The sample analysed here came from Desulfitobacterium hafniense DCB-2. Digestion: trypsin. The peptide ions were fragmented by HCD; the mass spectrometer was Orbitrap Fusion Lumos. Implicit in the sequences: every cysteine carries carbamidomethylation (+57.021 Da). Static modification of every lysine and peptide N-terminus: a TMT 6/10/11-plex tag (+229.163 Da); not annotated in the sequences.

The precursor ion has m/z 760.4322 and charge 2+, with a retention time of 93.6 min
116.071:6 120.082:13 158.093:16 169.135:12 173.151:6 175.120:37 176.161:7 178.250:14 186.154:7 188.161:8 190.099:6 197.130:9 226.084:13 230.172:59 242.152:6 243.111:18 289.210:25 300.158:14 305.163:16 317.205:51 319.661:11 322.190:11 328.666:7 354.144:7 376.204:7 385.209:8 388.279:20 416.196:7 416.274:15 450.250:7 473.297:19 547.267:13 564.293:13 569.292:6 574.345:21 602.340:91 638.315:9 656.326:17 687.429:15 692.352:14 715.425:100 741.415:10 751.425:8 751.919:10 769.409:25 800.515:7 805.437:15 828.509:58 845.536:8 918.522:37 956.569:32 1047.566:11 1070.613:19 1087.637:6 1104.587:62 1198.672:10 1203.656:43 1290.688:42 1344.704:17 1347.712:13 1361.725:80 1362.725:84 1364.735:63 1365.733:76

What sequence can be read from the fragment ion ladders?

The neutral mass of the precursor (m/z 760.4322, 2+) is 1518.850 Da.

y series, read from the C-terminus, starting from water plus a proton (19.018):
y1 175.120: +156.102 = R
y2 322.190: +147.070 = F
y3 450.250: +128.060 = Q
y4 564.293: +114.043 = N
y5 692.352: +128.059 = Q
y6 805.437: +113.085 = L/I
y7 918.522: +113.085 = L/I
y8 1047.566: +129.044 = E
y9 1104.587: +57.021 = G
y10 1203.656: +99.069 = V
Interval from the last y ion to the full peptide (MH+): 316.20 = S with the terminal +229.16

With a proton (1.007) as the starting point, the b ladder from the N-terminus reads:
b1 317.205: +316.198 = S with the terminal +229.16
b2 416.274: +99.069 = V
b3 473.297: +57.023 = G
b4 602.340: +129.043 = E
b5 715.425: +113.085 = L/I
b6 828.509: +113.084 = L/I
b7 956.569: +128.060 = Q
b8 1070.613: +114.044 = N
b9 1198.672: +128.059 = Q
From the final b ion to the whole peptide (MH+ minus water): 303.17 = a gap that fits F + R (order open)

The matched sequence, SVGELLQNQFR, has a theoretical mass of 1518.836 Da. The mass differences alone cannot distinguish L from I.

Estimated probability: 99%
Interpreted peaks:
120.082	imm. F
158.093	y1-NH3
175.120	y1
230.172	cleaved tag
242.152	internal-LQ
243.111	internal-QN
289.210	a1
300.158	internal-GEL
305.163	y2-NH3
317.205	b1
322.190	y2
388.279	a2
416.274	b2
450.250	y3
473.297	b3
547.267	y4-NH3
564.293	y4
574.345	a4
602.340	b4
687.429	a5
692.352	y5
715.425	b5
751.425	p-H2O++
751.919	p-NH3++
800.515	a6
805.437	y6
828.509	b6
918.522	y7
956.569	b7
1047.566	y8
1070.613	b8
1104.587	y9
1198.672	b9
1203.656	y10